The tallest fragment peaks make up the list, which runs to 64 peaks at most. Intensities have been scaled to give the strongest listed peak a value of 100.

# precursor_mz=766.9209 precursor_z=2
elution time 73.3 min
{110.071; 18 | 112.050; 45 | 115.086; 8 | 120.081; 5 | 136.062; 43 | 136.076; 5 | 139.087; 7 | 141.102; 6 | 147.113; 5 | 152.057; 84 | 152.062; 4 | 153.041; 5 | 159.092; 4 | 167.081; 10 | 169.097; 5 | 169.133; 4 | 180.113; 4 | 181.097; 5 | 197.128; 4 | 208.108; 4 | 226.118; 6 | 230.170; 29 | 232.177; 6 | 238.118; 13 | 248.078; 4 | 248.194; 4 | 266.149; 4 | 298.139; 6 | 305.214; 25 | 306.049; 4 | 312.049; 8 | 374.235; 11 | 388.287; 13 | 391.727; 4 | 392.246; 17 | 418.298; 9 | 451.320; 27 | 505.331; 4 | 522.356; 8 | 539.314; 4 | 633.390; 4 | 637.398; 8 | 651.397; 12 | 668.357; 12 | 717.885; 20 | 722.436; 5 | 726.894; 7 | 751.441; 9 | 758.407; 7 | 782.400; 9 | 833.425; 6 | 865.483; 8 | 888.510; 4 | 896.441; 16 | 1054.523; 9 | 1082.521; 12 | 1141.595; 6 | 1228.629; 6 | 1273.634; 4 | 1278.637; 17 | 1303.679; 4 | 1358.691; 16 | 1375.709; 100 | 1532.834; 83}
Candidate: [+304.2071]-SFENNWK[+304.2071]
Probability: 99%
Calculated mass: 1531.8280 Da
Mass error: -0.5 ppm
Share of listed intensity explained: 30%
Bonds covered: 6 of 6
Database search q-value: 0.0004
Assignments:
mz,ion
120.08,imm F
159.09,imm W
305.21,whole tag
392.25,b1
451.32,y1
539.31,b2
637.40,y2
668.36,b3
751.44,y3
758.41,parent-NH3(2+)
782.40,b4
865.48,y4
896.44,b5
1054.52,a6
1082.52,b6
1141.60,y6
1532.83,parent

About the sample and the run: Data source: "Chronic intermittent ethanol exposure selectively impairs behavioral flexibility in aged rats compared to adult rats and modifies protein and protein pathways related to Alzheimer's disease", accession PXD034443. Sample origin: Rattus norvegicus. The sample: material: hippocampus; time: young adult (8 weeks old at start); extract: phosphopeptide enrichment; tmt mix: ethanol gavage and water gavage rats; fraction: 10. The proteins underwent trypsin digestion. Analysis was carried out on Q Exactive HF.